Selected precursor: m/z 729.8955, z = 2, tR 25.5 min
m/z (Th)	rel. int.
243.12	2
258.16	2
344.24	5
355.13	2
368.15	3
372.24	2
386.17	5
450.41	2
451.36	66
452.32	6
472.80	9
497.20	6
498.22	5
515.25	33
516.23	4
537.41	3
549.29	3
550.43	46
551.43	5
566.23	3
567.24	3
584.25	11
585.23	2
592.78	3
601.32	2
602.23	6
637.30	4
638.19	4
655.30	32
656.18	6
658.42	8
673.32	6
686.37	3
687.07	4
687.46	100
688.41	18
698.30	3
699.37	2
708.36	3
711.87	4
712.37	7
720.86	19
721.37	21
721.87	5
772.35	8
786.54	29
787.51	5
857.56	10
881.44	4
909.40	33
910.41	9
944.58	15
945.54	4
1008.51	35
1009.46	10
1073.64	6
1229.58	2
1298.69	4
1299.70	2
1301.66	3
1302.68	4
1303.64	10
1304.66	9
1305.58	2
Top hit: [+42.0106]-TNQESAVHVK[+304.2071]
Assignment confidence: very strong, 99%
Modified residues: acetylation on the N-terminus and a TMTpro tag on K10
Molecular formula: C56[13C]7H104N16[15N]2O21
Calculated mass: 1457.7799 Da
Error: -2.4 ppm
Matched intensity: 81%
Bond coverage: 9 of 9
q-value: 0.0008
Source protein: Isoform 1 of Cytosolic 5'-nucleotidase 3A (NT5C3A, Q9H0P0-1)
Protein positions: 2-11
Residues the ladder does not order: none
Ions assigned:
451.36 y1
550.43 y2
687.46 y3
786.54 y4
857.56 y5
944.58 y6
472.80 y6++
1073.64 y7
537.41 y7++
601.32 y8++
658.42 y9++
258.16 b2
386.17 b3
515.25 b4
602.23 b5
673.32 b6
772.35 b7
909.40 b8
1008.51 b9
1298.69 y9-NH3
368.15 b3-H2O
497.20 b4-H2O
584.25 b5-H2O
655.30 b6-H2O
881.44 a8
720.86 precursor-H2O++
452.32 y1 isotope
516.23 b4 isotope
551.43 y2 isotope
688.41 y3 isotope
787.51 y4 isotope
910.41 b8 isotope
945.54 y6 isotope
1009.46 b9 isotope
1299.70 y9-NH3 isotope

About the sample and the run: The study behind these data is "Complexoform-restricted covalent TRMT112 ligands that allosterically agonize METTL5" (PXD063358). Source species: Homo sapiens. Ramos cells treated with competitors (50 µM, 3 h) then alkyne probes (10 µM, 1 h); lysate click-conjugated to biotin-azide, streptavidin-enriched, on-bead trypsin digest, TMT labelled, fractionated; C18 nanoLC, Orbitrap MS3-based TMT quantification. Cleavage enzyme: trypsin. Method used for fragmentation: CID. The fragment scans are low resolution (about ±0.5 m/z).